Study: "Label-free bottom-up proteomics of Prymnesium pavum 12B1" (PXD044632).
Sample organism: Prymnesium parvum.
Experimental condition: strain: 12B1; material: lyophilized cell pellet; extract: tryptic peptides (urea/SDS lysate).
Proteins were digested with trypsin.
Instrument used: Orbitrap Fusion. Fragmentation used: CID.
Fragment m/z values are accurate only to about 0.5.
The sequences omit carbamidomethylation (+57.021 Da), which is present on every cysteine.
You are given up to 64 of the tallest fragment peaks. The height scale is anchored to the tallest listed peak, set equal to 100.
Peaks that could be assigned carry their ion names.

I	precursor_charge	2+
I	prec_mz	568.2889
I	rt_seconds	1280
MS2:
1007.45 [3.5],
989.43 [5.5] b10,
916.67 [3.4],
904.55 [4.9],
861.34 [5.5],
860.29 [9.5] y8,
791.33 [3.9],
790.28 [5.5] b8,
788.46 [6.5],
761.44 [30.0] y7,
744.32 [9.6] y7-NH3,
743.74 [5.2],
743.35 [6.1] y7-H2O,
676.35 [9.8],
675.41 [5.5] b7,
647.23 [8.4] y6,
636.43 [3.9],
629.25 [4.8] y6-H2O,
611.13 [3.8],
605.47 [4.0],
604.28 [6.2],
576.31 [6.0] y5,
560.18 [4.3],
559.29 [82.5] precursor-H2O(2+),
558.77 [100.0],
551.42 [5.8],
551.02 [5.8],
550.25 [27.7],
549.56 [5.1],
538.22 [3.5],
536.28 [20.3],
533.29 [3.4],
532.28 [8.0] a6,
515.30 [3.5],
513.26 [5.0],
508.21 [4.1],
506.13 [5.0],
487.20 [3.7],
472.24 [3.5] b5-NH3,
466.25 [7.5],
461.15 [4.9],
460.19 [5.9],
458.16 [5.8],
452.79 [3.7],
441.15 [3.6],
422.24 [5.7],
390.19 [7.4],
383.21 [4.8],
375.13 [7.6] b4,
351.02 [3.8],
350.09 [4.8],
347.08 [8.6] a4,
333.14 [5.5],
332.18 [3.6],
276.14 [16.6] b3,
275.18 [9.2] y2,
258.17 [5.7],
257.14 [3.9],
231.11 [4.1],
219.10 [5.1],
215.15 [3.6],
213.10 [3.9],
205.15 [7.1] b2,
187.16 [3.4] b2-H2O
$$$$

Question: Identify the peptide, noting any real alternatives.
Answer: FGAVNADDAKK
Confidence: high, 99%

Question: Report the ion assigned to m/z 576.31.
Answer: The peak at m/z 576.31 is assigned to y5, which represents the last 5 residues (DDAKK), charge 1+.

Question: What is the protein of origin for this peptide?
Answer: Thioredoxin domain-containing protein (AB1Y20_009091, A0AB34K0E3), residues 86 to 96.